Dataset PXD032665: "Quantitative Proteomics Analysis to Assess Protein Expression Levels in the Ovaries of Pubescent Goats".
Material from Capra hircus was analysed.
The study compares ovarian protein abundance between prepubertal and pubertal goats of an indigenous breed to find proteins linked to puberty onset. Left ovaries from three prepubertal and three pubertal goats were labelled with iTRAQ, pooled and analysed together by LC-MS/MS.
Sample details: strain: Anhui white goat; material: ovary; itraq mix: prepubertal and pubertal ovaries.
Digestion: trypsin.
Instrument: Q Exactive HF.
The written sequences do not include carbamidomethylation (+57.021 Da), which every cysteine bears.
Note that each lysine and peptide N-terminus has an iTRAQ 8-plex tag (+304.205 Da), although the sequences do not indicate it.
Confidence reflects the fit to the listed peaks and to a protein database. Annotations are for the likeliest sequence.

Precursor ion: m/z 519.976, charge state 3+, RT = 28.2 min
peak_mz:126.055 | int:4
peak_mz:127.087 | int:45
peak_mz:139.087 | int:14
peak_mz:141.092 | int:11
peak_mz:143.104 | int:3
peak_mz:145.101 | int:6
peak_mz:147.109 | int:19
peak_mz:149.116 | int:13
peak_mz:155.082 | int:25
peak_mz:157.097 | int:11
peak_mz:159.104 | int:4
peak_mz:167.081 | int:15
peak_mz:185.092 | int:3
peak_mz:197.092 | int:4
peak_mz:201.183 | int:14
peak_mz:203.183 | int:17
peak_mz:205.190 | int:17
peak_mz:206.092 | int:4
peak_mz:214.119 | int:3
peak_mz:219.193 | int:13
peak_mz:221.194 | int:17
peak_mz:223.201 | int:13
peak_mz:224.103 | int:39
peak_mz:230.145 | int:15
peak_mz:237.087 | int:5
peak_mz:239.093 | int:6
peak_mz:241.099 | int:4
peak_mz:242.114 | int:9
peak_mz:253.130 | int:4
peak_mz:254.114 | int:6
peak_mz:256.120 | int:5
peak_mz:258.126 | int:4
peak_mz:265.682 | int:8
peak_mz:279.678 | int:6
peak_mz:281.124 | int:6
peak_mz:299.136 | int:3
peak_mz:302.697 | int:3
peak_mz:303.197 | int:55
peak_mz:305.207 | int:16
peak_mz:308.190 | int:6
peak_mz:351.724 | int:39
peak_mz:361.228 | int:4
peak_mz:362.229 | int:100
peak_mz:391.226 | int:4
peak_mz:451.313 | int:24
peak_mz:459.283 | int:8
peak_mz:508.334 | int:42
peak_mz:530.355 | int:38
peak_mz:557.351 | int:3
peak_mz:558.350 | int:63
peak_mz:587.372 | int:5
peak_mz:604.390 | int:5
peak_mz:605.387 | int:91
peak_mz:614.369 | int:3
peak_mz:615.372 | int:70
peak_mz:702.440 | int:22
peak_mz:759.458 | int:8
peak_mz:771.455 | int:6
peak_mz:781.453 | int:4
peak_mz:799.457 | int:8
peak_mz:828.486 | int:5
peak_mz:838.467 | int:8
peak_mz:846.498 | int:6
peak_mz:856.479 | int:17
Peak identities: 451.313 = y1 | 508.334 = y2 | 605.387 = y3 | 303.197 = y3++ | 702.440 = y4 | 351.724 = y4++ | 759.458 = y5 | 846.498 = y6 | 362.229 = b1 | 459.283 = b2 | 558.350 = b3 | 615.372 = b4 | 799.457 = b6 | 856.479 = b7 | 828.486 = y6-H2O | 838.467 = b7-H2O | 530.355 = a3 | 771.455 = a6 | 127.087 = int(GP-CO) | 155.082 = int(GP) | 157.097 = int(VG) | 167.081 = int(PS-H2O) | 185.092 = int(PS) | 305.207 = whole tag
Proposed sequence: GPVGPSGPPGK
Confidence: secure
Mods: only the fixed ones; Theoretical neutral mass: 1556.9136 Da; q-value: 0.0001; Precursor neutral mass: 1556.906 Da; Residues the ladder does not order: none